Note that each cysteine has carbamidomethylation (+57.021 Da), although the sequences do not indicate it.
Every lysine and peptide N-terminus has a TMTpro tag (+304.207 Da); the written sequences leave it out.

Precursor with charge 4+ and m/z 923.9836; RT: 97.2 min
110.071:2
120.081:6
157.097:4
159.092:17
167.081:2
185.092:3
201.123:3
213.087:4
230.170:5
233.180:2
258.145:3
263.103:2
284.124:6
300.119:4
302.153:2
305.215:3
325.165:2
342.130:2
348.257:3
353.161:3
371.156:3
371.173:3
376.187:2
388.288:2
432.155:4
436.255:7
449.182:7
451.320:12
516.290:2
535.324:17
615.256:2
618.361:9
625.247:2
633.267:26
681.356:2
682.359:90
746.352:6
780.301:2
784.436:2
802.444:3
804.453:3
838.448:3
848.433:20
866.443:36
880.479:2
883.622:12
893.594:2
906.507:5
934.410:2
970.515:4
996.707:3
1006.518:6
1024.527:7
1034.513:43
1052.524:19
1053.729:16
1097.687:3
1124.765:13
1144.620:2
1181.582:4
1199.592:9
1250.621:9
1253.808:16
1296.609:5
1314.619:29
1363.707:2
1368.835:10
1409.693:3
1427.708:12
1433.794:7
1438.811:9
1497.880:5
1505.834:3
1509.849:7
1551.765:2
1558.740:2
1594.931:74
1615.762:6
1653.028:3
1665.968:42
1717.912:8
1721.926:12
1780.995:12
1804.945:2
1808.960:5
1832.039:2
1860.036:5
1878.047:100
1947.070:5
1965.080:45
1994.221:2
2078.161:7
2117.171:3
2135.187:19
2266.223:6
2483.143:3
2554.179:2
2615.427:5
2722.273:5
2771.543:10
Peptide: MVM(+15.99)PSWFDLMGLSPDAPEDEAGIKK - near certain
Modified residues: oxidation on M3
Share of listed intensity explained: 86%
Bonds covered: 23 of 24
Species: Rattus norvegicus
Order not fixed by the main ion series: P4-S5
Ion assignments:
1878.047  y12
682.359  b3
1594.931  y9
1965.080  y13
1034.513  b6-18
1665.968  y10
866.443  b5
1314.619  b8
633.267  PSWFD internal
848.433  b5-18
1052.524  b6
2135.187  y15
159.092  imm. W
535.324  b2
1253.808  y6
1053.729  y4
1124.765  y5
1427.708  b9
883.622  y2
451.320  y1
1780.995  y11
1368.835  y7
1199.592  b7
1250.621  b8-64
618.361  b3-64
2078.161  y14
436.255  b1
1024.527  a6
449.182  WFD internal
120.081  imm. F
1615.762  b11
2266.223  y16
746.352  PSWFDL internal
284.124  PDA internal
1296.609  b8-18
1947.070  y13-18
1860.036  y12-18
1497.880  y8
213.087  PD internal
157.097  PS-28 internal
300.119  SPD internal
1181.582  b7-18
258.145  GLS internal
305.215  whole tag
802.444  b5-64
185.092  PS internal
1409.693  b9-18
996.707  y3
838.448  a5
2117.171  y15-18
353.161  PSW-18 internal
201.123  LS internal
371.156  SPDA internal
371.173  PSW internal
1551.765  b11-64
167.081  PS-18 internal
625.247  PDAPED internal
376.187  FDL internal
342.130  PED internal
263.103  FD internal
1363.707  b9-64
302.153  LMG internal
1558.740  b10

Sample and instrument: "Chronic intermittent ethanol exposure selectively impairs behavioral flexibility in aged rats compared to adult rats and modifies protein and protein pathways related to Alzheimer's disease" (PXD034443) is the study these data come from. Organism(s): Rattus norvegicus. The sample: material: hippocampus; time: young adult (8 weeks old at start); tmt mix: ethanol gavage and water gavage rats; fraction: 10. enzyme=trypsin. The instrument was Q Exactive HF.